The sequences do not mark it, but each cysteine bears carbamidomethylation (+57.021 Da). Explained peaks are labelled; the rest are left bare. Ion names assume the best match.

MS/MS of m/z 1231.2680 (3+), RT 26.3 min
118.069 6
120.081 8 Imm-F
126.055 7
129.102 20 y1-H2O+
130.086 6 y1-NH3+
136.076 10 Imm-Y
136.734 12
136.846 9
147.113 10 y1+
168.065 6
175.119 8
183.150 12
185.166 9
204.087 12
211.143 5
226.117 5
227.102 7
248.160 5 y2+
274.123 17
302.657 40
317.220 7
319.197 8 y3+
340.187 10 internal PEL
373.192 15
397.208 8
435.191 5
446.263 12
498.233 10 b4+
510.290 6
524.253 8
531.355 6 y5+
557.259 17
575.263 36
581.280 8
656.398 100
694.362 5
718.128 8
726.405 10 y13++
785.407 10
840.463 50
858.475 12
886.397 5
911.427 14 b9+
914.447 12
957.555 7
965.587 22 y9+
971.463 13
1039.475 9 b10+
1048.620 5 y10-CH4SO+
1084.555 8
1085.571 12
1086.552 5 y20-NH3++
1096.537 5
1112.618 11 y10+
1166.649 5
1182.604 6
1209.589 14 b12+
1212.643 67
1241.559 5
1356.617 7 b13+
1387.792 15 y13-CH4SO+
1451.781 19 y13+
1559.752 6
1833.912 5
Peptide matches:
#1 RPEDIGAGDQGIM[Oxidation]FGYATDETPELM[Oxidation]PLSHVLATK 90%
Calculated monoisotopic mass: 3690.7546 Da; Intensity explained: 26%; Protein's organism: Brachypodium distachyon

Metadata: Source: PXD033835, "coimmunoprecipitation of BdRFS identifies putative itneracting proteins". Taxonomy: Brachypodium distachyon. Digestion: trypsin. Instrument: Q Exactive HF (fragmentation by HCD).